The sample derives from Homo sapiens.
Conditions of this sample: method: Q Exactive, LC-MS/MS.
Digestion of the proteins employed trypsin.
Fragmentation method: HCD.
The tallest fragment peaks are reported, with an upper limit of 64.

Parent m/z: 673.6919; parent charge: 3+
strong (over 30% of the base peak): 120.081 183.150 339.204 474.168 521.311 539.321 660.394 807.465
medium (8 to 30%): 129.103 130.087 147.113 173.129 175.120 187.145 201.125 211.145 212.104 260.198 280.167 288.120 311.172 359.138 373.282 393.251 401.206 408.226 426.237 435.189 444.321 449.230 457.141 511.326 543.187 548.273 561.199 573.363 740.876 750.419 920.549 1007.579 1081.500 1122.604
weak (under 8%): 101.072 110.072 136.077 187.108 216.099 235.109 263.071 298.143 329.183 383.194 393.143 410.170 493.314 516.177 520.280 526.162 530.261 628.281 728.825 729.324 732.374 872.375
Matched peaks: 101.072 (Imm-Q), 120.081 (Imm-F), 129.103 (y1-H2O), 130.087 (y1-NH3), 147.113 (y1), 173.129 (int. SL-CO), 183.150 (a2), 187.145 (y3^2), 201.125 (int. SL), 211.145 (b2), 212.104 (int. PN), 216.099 (int. QS), 235.109 (int. FS), 260.198 (y2), 263.071 (int. M[Oxidation]D), 288.120 (int. SEA), 311.172 (int. IQS-H2O), 329.183 (int. IQS), 339.204 (b3), 359.138 (int. PNM[Oxidation]), 373.282 (y3), 401.206 (int. SEAL), 408.226 (b4-H2O), 426.237 (b4), 435.189 (int. FSEA), 444.321 (y4), 474.168 (int. PNM[Oxidation]D), 511.326 (a5), 521.311 (b5-H2O), 539.321 (b5), 561.199 (int. PNM[Oxidation]DS), 573.363 (y5), 660.394 (y6), 740.876 (y13^2), 750.419 (b7), 807.465 (y7), 920.549 (y8), 1007.579 (y9), 1081.500 (b10-H2O), 1122.604 (y10)
Call: PIQSLPNM[Oxidation]DSIFSEALLK
Conf.: confident
Other possibilities: none
Modified residues: oxidation on M8; Error: +7.1 ppm; Intensity explained: 81%; Bond coverage: 15 of 17; Taxon: Homo sapiens; Residues whose order the peaks leave open: P1-I2, P6-N7